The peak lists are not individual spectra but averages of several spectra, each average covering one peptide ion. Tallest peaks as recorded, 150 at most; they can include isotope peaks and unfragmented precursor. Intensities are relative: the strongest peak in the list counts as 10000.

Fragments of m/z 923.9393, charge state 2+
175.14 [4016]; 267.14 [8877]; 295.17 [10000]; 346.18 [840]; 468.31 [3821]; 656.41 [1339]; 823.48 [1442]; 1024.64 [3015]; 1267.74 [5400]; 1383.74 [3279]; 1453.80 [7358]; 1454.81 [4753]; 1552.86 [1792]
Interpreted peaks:
468.31: y4+
1024.64: y9+
1267.74: y12+ +GGE
1453.80: y14+ +AD
1552.86: y15+ +V
295.17: b2+ +M[Oxidation]F
823.48: b8+
267.14: a2+
1454.81: y14+ iso1
Leading candidate: M[Oxidation]FVADGGELLMAQSYAK
Confidence in the match: fairly high
Monoisotopic mass: 1845.8641 Da; Cleavages seen: 5 of 16; Order not fixed by the main ion series: M1-F2, A4-D5, G6-E8, L9-Q13, S14-K17

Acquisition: The material is from Zea mays. Fragmentation was carried out by HCD. Fragment masses are of low resolution, good to about 0.5 m/z.